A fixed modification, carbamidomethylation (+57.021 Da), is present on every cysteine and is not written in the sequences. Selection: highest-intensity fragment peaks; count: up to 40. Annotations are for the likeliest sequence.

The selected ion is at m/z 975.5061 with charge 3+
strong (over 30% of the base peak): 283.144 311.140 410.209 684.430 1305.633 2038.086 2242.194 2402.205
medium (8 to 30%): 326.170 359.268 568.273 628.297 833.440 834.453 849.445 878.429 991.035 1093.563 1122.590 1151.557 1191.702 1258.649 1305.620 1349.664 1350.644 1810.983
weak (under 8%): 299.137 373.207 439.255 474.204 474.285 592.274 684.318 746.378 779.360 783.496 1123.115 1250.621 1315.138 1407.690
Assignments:
y3	359.268
y4	474.285
y6	684.430
y7	783.496
y11	1191.702
y16(2+)	849.445
y17	1810.983
y19(2+)	991.035
y20	2038.086
y22	2242.194
y23	2402.205
b2	311.140
b3	410.209
a2	283.144
int(PLD)	326.170
int(PLDL)	439.255
Assignment: YFVLCGFGGILSCGTTHTAVVPLDLVK - very strong, 99%
Formula: C134H210N32O37S2 | Error: -0.4 ppm | Cleavages seen: 13 of 26 | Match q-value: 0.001 | Organism: Danio rerio | Residues whose order the peaks leave open: Y1-F2, G6-F7, G9-I10, S12-T16, H17-V20, P22-L23, L25-K27

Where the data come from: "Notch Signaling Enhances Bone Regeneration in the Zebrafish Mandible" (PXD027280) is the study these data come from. Taxon: Danio rerio. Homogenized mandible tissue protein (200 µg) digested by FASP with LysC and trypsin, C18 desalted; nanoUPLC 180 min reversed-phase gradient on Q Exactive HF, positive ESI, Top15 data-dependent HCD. Sample details: material: regenerating mandible tissue. The sample was digested using trypsin. The instrument in this experiment was Q Exactive HF. Charge deconvolution was applied to those fragments whose charge was readable.